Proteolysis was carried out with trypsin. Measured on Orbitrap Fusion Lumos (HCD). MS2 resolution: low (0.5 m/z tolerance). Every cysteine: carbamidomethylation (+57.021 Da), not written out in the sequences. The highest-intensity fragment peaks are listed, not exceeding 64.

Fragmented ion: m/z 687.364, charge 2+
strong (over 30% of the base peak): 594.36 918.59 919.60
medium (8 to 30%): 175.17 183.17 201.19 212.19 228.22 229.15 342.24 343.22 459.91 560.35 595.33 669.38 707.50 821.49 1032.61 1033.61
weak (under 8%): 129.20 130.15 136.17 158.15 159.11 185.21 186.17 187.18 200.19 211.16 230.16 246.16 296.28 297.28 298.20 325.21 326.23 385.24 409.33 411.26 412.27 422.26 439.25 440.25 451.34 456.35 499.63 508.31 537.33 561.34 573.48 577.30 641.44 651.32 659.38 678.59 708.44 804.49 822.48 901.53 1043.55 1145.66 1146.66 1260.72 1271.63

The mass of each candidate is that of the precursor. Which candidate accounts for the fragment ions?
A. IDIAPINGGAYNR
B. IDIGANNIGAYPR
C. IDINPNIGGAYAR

The answer is C, IDINPNIGGAYAR. Per candidate, the matched b and y ions number 7 for A, 7 for B and 18 for C.

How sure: confident, 99%
Peak annotations: 136.17 Y immonium, 158.15 y1-NH3, 175.17 y1, 201.19 a2, 211.16 b2-H2O, 212.19 b2-NH3, 228.22 y2-H2O, 229.15 b2, 246.16 y2, 342.24 b3, 409.33 y3, 411.26 y8^2+, 439.25 b4-NH3, 456.35 b4, 459.91 y9^2+, 537.33 y5, 573.48 y11^2+, 577.30 y6-NH3, 594.36 y6, 595.33 y6 iso1, 678.59 precursor-H2O^2+, 707.50 y7, 708.44 y7 iso1, 804.49 y8-NH3, 821.49 y8, 822.48 y8 iso1, 901.53 y9-NH3, 918.59 y9, 919.60 y9 iso1, 1032.61 y10, 1033.61 y10 iso1, 1145.66 y11, 1146.66 y11 iso1, 1260.72 y12